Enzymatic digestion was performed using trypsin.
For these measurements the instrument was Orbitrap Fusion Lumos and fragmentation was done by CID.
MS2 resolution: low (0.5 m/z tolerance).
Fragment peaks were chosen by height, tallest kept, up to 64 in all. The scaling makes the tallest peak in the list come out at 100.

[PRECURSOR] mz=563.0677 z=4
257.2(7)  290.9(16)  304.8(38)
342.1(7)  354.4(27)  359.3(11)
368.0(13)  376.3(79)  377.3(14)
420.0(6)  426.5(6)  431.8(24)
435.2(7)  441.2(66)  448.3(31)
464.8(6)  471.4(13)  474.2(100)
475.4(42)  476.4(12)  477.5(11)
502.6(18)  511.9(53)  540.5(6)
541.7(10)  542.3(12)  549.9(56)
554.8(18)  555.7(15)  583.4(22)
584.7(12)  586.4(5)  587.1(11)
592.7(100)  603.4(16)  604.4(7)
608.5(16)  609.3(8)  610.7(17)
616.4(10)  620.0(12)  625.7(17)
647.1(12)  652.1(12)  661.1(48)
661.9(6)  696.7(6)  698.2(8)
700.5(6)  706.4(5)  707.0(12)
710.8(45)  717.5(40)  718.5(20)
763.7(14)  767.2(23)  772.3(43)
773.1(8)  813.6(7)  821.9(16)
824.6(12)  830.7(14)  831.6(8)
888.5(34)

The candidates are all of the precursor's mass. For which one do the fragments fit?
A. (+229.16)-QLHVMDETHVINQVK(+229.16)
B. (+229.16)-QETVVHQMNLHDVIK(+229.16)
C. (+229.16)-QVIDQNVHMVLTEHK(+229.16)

A. Counting the matched b and y ions gives 28 for A, 5 for B and 7 for C.

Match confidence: 99%
Peaks accounted for: 592.7 b8^2 or b13^3, 474.2 b10^3, 376.3 y1, 441.2 b9^3, 549.9 b12^3, 511.9 b11^3, 661.1 b9^2, 710.8 b10^2, 772.3 y11^2, 717.5 y4, 304.8 b3^2, 888.5 b13^2, 354.4 b4^2, 767.2 b11^2, 583.4 b8-18^2, 718.5 y4+i, 608.5 b3, 603.4 y3, 821.9 y12^2, 377.3 y1+i, 830.7 y5, 471.4 b2, 652.1 b9-18^2, 584.7 y8^2, 359.3 y1-17 or y4^2, 541.7 b7^2, 831.6 y5+i, 609.3 b3+i, 813.6 y5-17, 604.4 y3+i, 420.0 b5^2, 700.5 y4-17, 586.4 y3-17, 706.4 y10^2